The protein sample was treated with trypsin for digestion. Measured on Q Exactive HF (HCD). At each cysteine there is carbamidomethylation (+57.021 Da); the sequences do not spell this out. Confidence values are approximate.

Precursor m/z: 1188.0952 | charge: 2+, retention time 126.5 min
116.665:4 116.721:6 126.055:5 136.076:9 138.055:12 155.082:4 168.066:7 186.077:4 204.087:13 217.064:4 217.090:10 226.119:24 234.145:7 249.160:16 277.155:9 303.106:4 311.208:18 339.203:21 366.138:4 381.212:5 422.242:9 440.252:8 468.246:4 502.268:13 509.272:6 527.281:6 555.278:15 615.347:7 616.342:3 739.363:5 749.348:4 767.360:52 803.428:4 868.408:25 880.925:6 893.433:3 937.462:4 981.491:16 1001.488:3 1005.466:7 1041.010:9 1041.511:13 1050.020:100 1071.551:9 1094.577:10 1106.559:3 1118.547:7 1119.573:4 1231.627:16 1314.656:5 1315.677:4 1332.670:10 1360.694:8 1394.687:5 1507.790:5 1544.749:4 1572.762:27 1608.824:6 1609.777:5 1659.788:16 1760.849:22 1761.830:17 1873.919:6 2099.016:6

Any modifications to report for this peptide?
None.

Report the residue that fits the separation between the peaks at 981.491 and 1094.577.
The residue mass of leucine or isoleucine (L/I) is 113.084, which matches the gap of 113.086.

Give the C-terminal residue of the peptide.
Lysine, i.e. K.

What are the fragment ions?
234.145: y2+, 381.212: y3+, 468.246: y4+, 555.278: y5+, 767.360: y7+, 868.408: y8+, 981.491: y9+, 1094.577: y10+, 1231.627: y11+, 1360.694: y12+, 1572.762: y14+, 1659.788: y15+, 1760.849: y16+, 880.925: y16++, 1873.919: y17+, 937.462: y17++, 1001.488: y19++, 2099.016: y20+, 1050.020: y20++, 1106.559: y21++, 277.155: b2+, 502.268: b5+, 615.347: b6+, 803.428: b8+, 1394.687: b13+, 1507.790: b14+, 1608.824: b15+, 749.348: y7-H2O+, 1041.010: y20-H2O++, 1041.511: y20-NH3++, 249.160: a2+, 155.082: PG internal, 226.119: PGA internal, 339.203: LPGA internal, 440.252: PGAIT internal, 527.281: PGAITS internal, 136.076: immonium Y

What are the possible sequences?
YLPGAITSPDEHILTPDSSFSK
Confidence in the match: 99%
Not ruled out: -

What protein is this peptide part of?
Microtubule-associated protein 1A (MAP1A, P78559), residues 1304 to 1325.